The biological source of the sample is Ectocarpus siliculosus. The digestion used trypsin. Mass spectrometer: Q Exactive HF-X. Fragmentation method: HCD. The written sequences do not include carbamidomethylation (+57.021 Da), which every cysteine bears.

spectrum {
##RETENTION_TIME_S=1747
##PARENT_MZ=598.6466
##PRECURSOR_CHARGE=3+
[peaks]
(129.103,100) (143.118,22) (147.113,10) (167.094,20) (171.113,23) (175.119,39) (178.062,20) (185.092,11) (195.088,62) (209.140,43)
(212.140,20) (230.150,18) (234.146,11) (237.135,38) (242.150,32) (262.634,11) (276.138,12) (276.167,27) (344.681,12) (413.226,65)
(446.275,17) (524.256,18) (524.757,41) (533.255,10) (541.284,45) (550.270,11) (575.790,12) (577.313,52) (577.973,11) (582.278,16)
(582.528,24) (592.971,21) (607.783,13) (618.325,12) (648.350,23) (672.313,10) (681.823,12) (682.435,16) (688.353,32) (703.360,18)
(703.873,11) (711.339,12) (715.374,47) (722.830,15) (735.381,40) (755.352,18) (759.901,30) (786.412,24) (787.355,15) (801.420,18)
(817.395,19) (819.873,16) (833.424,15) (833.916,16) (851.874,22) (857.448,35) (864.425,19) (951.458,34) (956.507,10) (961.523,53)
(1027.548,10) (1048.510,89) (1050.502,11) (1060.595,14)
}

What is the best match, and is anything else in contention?
KM[Oxidation]LGATKPSESAMGTIR
Confidence: secure, 99%
Lower-ranked matches: n/a

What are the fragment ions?
1048.510,y10
577.313,y5
524.757,y10²⁺
735.381,y7
175.119,y1
951.458,y9
242.150,internal-LGA
759.901,y15²⁺
648.350,y6
592.971,p-NH3³⁺
212.140,b2-CH4SO
864.425,y8
801.420,y16-CH4SO²⁺
703.360,y14²⁺
446.275,y4
833.424,y16²⁺
618.325,b6
276.138,b2

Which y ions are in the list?
y1, y4, y5, y6, y7, y8, y9, y10, y14, y15 and y16.

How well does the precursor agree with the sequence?
The mass error is +0.2 ppm, as the calculated m/z is 598.6465.

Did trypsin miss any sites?
1 skipped, after K1.